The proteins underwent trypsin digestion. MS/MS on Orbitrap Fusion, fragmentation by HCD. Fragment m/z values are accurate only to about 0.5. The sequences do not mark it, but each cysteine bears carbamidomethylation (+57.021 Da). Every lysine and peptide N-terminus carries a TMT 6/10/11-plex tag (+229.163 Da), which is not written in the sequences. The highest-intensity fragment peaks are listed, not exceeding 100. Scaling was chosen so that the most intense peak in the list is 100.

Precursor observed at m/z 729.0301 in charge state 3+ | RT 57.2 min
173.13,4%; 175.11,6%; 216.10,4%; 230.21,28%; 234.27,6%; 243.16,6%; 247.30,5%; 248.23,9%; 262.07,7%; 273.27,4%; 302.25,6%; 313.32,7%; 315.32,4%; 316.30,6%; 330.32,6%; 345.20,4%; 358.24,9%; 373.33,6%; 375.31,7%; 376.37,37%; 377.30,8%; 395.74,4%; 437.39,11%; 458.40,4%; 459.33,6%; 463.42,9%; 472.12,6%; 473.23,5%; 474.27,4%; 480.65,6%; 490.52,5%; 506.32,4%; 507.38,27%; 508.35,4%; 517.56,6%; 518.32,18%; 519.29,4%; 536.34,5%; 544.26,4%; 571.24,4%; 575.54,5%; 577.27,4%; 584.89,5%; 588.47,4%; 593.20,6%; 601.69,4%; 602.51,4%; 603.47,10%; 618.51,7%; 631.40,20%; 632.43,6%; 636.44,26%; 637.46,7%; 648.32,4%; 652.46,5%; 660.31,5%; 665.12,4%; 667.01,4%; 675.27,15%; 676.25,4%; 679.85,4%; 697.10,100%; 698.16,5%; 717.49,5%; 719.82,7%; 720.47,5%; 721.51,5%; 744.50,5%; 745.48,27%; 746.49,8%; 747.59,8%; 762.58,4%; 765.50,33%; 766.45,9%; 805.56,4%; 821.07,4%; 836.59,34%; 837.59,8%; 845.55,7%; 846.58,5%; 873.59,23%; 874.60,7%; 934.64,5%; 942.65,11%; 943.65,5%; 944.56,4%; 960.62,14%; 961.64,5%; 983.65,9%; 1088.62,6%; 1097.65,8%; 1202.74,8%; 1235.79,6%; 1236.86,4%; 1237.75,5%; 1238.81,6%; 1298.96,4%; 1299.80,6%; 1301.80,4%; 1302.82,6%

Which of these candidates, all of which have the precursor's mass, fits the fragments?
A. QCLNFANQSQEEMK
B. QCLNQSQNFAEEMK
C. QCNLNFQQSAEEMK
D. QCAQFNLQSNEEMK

B

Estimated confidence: secure
Marked peaks: 376.37 (y1), 836.59 (y5), 765.50 (y4), 507.38 (y2), 745.48 (b4), 636.44 (y3), 873.59 (b5), 631.40 (b3), 518.32 (b2), 675.27 (b9++), 960.62 (b6), 437.39 (b5++), 942.65 (b6-H2O), 603.47 (a3), 766.45 (y4 M+1), 358.24 (b1), 983.65 (y6), 1202.74 (b8), 837.59 (y5 M+1), 746.49 (b4 M+1), 377.30 (y1 M+1), 1097.65 (y7), 874.60 (b5 M+1), 637.46 (y3 M+1), 330.32 (a1), 1088.62 (b7), 632.43 (b3 M+1), 961.64 (b6 M+1), 943.65 (b6-H2O M+1), 508.35 (y2 M+1), 519.29 (b2 M+1)